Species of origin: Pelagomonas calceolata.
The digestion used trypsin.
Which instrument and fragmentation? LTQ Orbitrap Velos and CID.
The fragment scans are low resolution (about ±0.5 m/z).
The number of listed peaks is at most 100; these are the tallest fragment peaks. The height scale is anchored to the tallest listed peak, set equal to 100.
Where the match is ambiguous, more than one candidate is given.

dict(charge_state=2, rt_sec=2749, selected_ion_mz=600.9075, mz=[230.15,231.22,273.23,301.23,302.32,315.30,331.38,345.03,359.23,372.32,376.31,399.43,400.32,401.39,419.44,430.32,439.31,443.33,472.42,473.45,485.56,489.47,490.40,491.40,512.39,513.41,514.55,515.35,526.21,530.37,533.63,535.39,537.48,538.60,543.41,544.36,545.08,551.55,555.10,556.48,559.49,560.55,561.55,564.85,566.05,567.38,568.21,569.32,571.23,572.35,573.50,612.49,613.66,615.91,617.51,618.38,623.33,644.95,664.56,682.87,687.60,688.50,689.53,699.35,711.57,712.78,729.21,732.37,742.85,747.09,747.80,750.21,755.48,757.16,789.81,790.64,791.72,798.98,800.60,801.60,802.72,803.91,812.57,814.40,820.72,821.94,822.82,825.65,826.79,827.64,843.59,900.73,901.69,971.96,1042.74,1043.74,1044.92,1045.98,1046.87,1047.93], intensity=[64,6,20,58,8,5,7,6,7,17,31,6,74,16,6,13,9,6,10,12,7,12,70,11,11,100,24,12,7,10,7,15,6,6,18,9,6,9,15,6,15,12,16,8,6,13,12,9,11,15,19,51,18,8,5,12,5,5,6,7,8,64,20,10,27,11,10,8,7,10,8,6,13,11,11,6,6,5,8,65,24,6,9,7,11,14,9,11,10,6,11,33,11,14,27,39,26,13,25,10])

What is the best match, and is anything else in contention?
[TMT6plex]-AVLVVNK[TMT6plex] [0.99]

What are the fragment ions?
y1 at 376.31, y2 at 490.40, y4 at 688.50, y5 at 801.60, y6 at 900.73, b1 at 301.23, b2 at 400.32, b3 at 513.41, b4 at 612.49, b5 at 711.57, b6 at 825.65, y1-NH3 at 359.23, a1 at 273.23, a2 at 372.32, a3 at 485.56, b2 isotope at 401.39, y2 isotope at 491.40, b3 isotope at 514.55, b4 isotope at 613.66, y4 isotope at 689.53, y5 isotope at 802.72, y6 isotope at 901.69

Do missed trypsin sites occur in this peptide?
The peptide contains none.

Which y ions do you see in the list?
y1, y2, y4, y5 and y6.